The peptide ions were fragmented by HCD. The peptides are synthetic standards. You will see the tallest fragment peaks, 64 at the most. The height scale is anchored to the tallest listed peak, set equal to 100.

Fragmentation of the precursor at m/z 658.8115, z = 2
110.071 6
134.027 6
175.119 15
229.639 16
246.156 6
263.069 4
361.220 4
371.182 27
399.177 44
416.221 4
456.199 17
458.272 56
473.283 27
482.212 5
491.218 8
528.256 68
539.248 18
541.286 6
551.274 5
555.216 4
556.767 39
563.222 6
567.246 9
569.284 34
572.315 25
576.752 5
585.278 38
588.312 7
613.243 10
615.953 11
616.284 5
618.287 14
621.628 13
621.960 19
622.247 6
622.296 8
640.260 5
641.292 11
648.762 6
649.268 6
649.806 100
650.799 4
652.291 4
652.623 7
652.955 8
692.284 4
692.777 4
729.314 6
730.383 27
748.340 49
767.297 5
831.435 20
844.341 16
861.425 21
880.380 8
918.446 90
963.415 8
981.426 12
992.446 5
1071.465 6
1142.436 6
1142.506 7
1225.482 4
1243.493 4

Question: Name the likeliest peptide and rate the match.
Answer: FGGHGIC(+57.02)DNIAR [firm]

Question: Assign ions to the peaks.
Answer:
* 110.07 = Imm-H
* 175.12 = y1+
* 246.16 = y2+
* 371.18 = a4+
* 399.18 = b4+
* 456.20 = b5+
* 473.28 = y4+
* 528.26 = y9++
* 541.29 = a6+
* 551.27 = b6-H2O+
* 556.77 = y10++
* 569.28 = b6+
* 585.28 = y11++
* 588.31 = y5+
* 649.81 = parent-H2O++
* 729.31 = b7+
* 748.34 = y6+
* 844.34 = b8+
* 861.43 = y7+
* 918.45 = y8+
* 1071.47 = b10+
* 1142.51 = b11+